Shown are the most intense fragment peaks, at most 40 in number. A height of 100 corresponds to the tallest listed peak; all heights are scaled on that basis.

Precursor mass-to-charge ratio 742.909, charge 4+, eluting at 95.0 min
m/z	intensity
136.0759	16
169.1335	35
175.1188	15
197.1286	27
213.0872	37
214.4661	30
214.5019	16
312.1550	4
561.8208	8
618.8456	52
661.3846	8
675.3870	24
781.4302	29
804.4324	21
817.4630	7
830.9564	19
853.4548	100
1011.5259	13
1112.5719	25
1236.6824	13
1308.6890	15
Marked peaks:
853.4548 → y7+
618.8456 → b12++
213.0872 → int PD
169.1335 → int PV-CO
781.4302 → b15++
197.1286 → int PV
1112.5719 → y10+
675.3870 → b13++
830.9564 → b16++
136.0759 → immonium Y
175.1188 → y1+
1308.6890 → y12+
1236.6824 → b12+
1011.5259 → y9+
561.8208 → b10++
312.1550 → int PDV
Best candidate: HLRSPVLTFAGGLPDVPVTSAPVTAFYR, strong
Chemical formula: C138H214N36O37
Theoretical neutral mass: 2967.5971 Da
Protein match: Growth arrest-specific protein 6 (GAS6, Q14393)
Neutral mass: 2967.607 Da
Order not fixed by the main ion series: H1-A10, P14-D15, P17-V18, S20-A21, P22-Y27

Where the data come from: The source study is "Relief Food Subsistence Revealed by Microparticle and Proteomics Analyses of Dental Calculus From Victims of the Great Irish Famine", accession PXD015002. Sample origin: Homo sapiens. Decalcified dental calculus extracted in an ancient protein clean lab, digested by modified FASP with trypsin; LC-MS/MS on Q Exactive HF coupled to ACQUITY UPLC M-Class. Conditions of this sample: material: dental calculus (archaeological). The proteins were cleaved with trypsin.